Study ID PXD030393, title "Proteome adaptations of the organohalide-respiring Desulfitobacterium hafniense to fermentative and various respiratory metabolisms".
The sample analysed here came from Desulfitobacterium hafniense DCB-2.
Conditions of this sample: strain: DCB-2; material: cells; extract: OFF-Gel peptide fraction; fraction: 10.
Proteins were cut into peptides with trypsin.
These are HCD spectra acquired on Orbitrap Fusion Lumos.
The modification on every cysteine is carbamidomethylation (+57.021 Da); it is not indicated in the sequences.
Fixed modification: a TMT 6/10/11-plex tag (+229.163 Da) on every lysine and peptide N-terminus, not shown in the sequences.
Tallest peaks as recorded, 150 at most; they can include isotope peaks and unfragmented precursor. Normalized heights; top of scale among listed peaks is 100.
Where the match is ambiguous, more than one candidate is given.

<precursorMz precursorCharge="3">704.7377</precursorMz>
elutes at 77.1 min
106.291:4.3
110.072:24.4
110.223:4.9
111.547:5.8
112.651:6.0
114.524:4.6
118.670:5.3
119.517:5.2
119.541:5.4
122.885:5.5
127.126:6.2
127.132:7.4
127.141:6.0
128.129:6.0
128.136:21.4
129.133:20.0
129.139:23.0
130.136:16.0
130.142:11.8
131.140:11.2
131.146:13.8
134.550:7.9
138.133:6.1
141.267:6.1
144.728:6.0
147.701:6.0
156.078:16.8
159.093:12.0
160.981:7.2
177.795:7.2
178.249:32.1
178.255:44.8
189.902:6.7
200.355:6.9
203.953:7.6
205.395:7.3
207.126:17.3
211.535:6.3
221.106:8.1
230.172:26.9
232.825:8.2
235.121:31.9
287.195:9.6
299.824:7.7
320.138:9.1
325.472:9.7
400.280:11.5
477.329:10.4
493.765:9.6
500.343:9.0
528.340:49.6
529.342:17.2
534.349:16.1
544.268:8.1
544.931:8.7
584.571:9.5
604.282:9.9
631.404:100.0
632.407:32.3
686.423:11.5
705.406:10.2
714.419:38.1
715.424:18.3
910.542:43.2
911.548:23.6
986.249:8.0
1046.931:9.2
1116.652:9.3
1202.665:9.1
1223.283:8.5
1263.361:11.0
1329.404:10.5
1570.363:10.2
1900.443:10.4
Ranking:
#1 GLQWPVPHAEHPGTK (prob. 99%)
PTMs: only the fixed ones
Monoisotopic mass: 2111.1682 Da
Bonds covered: 8 of 14
Observed mass: 2111.191 Da
Marked peaks:
y2: 477.329
y3: 534.349
y4: 631.404
y9: 1202.665
b1: 287.195
b2: 400.280
b3: 528.340
b4: 714.419
b6: 910.542
a3: 500.343
a4: 686.423
internal PH-CO: 207.126
internal PH: 235.121
Imm-H: 110.072
Imm-W: 159.093
tag ion: 230.172
tag reporter: 127.126
tag reporter: 127.132
tag reporter: 128.129
tag reporter: 128.136
tag reporter: 129.133
tag reporter: 129.139
tag reporter: 130.136
tag reporter: 130.142
tag reporter: 131.140
tag reporter: 131.146
b3+i: 529.342
y4+i: 632.407
b4+i: 715.424
b6+i: 911.548